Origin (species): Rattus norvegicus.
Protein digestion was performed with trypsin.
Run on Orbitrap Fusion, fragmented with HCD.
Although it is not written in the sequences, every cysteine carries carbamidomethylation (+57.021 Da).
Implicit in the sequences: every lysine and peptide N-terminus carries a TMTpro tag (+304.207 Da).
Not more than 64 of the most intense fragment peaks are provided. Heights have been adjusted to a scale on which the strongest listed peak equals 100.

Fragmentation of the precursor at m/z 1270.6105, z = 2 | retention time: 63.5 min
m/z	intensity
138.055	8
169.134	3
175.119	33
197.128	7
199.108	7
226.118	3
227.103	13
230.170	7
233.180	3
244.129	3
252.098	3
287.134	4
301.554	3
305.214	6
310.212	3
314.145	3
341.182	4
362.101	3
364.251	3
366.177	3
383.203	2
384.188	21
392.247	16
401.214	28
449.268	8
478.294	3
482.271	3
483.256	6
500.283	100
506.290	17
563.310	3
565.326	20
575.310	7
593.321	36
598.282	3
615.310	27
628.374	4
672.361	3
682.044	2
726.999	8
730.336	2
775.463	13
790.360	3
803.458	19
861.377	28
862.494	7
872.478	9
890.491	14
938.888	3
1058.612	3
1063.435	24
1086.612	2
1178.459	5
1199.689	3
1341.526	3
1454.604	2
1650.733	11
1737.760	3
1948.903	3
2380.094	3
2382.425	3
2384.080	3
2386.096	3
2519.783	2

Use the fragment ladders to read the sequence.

The precursor's neutral mass is 2539.206 Da, given m/z 1270.6105 and charge 2+.

We read the y series from the C-terminus, starting from water plus a proton (19.018):
y1 175.119: +156.101 = R
y3 401.214: +226.095 = perhaps E + P (order unknown)
y4 500.283: +99.069 = V
y5 615.310: +115.027 = D
y6 730.336: +115.026 = D
y7 861.377: +131.041 = M
y9 1063.435: +202.058 = perhaps A + M, or D + S (order unknown)
y10 1178.459: +115.024 = D
y11 1341.526: +163.067 = Y
y12 1454.604: +113.078 = L/I
y14 1650.733: +196.129 = perhaps P + V (order unknown)
y15 1737.760: +87.027 = S
The gap from the last y ion to the whole peptide (MH+) is 802.45, which corresponds to an unresolved gap

With a proton (1.007) as the starting point, the b ladder from the N-terminus reads:
b1 392.247: +391.240 = S with the terminal +304.21
b2 449.268: +57.021 = G
b3 506.290: +57.022 = G
b4 593.321: +87.031 = S
b6 803.458: +210.137 = perhaps L/I + P (order unknown)
b7 890.491: +87.033 = S
b9 1086.612: +196.121 = perhaps P + V (order unknown)
b10 1199.689: +113.077 = L/I

From these steps alone: SGGS[210.137 Da]S[196.121 Da]LYD[202.058 Da]MDDV[226.095 Da]R. L = Leu or Ile.

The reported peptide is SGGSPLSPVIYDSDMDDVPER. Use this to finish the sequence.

PL weighs 210.137, for the gap of 210.137.
PV weighs 196.121, for the gap of 196.121.
SD weighs 202.059, for the gap of 202.058.
PE weighs 226.095, for the gap of 226.095.
The whole peptide comes to 2539.207 Da, against 2539.206 measured.

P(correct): 0.99
Ions assigned:
m/z 169.134: internal-PV-CO
m/z 175.119: y1+
m/z 197.128: internal-PV
m/z 199.108: internal-PE-CO
m/z 227.103: internal-PE
m/z 287.134: y2-NH3+
m/z 305.214: cleaved tag
m/z 310.212: internal-PVI
m/z 362.101: internal-DMD
m/z 364.251: a1+
m/z 383.203: y3-H2O+
m/z 384.188: y3-NH3+
m/z 392.247: b1+
m/z 401.214: y3+
m/z 449.268: b2+
m/z 478.294: a3+
m/z 482.271: y4-H2O+
m/z 483.256: y4-NH3+
m/z 500.283: y4+
m/z 506.290: b3+
m/z 565.326: a4+
m/z 575.310: b4-H2O+
m/z 593.321: b4+
m/z 598.282: y5-NH3+
m/z 615.310: y5+
m/z 672.361: b5-H2O+
m/z 730.336: y6+
m/z 775.463: a6+
m/z 803.458: b6+
m/z 861.377: y7+
m/z 862.494: a7+
m/z 872.478: b7-H2O+
m/z 890.491: b7+
m/z 1058.612: a9+
m/z 1063.435: y9+
m/z 1086.612: b9+
m/z 1178.459: y10+
m/z 1199.689: b10+
m/z 1341.526: y11+
m/z 1454.604: y12+
m/z 1650.733: y14+
m/z 1737.760: y15+